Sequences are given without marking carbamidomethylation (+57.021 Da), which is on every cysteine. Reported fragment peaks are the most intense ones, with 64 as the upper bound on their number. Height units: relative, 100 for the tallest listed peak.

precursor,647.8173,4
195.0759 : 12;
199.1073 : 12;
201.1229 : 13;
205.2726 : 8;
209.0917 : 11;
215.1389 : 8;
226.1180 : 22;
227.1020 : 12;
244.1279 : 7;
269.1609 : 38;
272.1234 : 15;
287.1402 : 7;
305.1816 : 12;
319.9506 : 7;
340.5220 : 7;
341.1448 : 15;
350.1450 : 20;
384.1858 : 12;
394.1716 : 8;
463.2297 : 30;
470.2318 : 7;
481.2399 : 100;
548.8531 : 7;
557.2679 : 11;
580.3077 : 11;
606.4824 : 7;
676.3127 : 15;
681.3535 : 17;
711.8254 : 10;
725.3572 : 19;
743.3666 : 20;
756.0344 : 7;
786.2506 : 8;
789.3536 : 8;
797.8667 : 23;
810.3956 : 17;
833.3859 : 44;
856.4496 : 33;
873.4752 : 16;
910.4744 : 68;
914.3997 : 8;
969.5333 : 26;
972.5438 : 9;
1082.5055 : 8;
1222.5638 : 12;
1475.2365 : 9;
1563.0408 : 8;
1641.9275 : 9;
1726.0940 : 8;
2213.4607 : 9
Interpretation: DKPENVDVDREPAEALETVPDHI
Estimated probability: 90%
Precursor error: -0.0 ppm
Cleavages seen: 9 of 22
Taxon: Sparus aurata
Observed mass: 2587.240 Da
Residues whose order the peaks leave open: D1-K2, P3-E14, H22-I23
What each peak is:
269.1609,y2
384.1858,y3
481.2399,y4
580.3077,y5
681.3535,y6
810.3956,y7
244.1279,b2
797.8667,b14++
833.3859,b15++
463.2297,y4-H2O
226.1180,b2-H2O
227.1020,b2-NH3
789.3536,b14-NH3++
201.1229,internal TV
272.1234,internal AEA
341.1448,internal PEN
350.1450,internal PDH

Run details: The sample under study is from Sparus aurata. Conditions of this sample: material: liver; trial: overcrowding; time: 54 days. Enzyme: trypsin. MS instrument: Q Exactive.